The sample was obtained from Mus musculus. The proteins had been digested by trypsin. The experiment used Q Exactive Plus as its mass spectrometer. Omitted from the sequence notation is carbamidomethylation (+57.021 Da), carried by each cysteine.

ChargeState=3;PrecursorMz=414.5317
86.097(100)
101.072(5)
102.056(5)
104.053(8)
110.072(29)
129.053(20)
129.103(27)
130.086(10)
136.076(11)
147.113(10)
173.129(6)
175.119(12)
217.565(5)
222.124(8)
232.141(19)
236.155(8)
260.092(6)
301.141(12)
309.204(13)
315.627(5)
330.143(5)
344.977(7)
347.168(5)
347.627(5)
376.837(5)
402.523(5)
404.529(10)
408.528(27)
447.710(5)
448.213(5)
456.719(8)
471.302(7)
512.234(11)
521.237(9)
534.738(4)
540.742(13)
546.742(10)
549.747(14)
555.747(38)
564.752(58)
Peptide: LSEVVGSGKDGR and a calcium ion in place of two protons (+37.947 Da), position not fixed by the fragments
Certainty: 0.35
Observed mass: 1240.573 Da
Peak annotations:
Imm-L/I: 86.10
y11++: 564.75
y11-H2O++: 555.75
prec-H2O+++: 408.53
y2: 232.14
y1: 175.12
y10-H2O++: 512.23
y10++: 521.24
a2: 173.13
y3-NH3: 330.14
y11+++: 376.84
b9++: 448.21
y3: 347.17